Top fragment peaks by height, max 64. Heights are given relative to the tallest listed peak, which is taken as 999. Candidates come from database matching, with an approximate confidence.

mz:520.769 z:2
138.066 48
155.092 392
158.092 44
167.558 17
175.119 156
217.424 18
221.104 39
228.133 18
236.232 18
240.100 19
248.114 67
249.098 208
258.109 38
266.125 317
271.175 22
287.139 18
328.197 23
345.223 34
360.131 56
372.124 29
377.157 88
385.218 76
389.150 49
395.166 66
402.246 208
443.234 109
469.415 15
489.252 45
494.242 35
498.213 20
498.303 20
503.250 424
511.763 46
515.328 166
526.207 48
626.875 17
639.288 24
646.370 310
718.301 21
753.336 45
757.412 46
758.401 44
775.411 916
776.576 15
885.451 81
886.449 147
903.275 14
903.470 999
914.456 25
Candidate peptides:
1. HQEMIGGLR | confident, 99%
Modifications: none
Chemical formula: C43H73N15O13S
Cleavages seen: 8 of 8
Precursor neutral mass: 1039.523 Da
Cleavage: one end was not made by the enzyme
Residues the ladder does not order: none
Labelled peaks: y1-NH3 at 158.092, y1 at 175.119, internal IGG at 228.133, b2-H2O at 248.114, b2-NH3 at 249.098, internal QE at 258.109, b2 at 266.125, y2-NH3 at 271.175, y3-NH3 at 328.197, y3 at 345.223, b3-H2O at 377.157, y4-NH3 at 385.218, internal QEM at 389.150, b3 at 395.166, y4 at 402.246, y8-H2O(2+) at 443.234, a4 at 498.213, y5-NH3 at 498.303, precursor-H2O(2+) at 511.763, y5 at 515.328, b4 at 526.207, b5 at 639.288, y6 at 646.370, b7 at 753.336, y7 at 775.411, y8-H2O at 885.451, y8-NH3 at 886.449, y8 at 903.470

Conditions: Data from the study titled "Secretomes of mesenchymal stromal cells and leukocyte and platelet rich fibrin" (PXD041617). Sample from Homo sapiens. Sample conditions: material: L-PRF conditioned medium; extract: conditioned medium, 3 kDa ultrafiltration. Proteins were proteolysed with trypsin. Instrument and fragmentation method: LTQ Orbitrap Elite, HCD.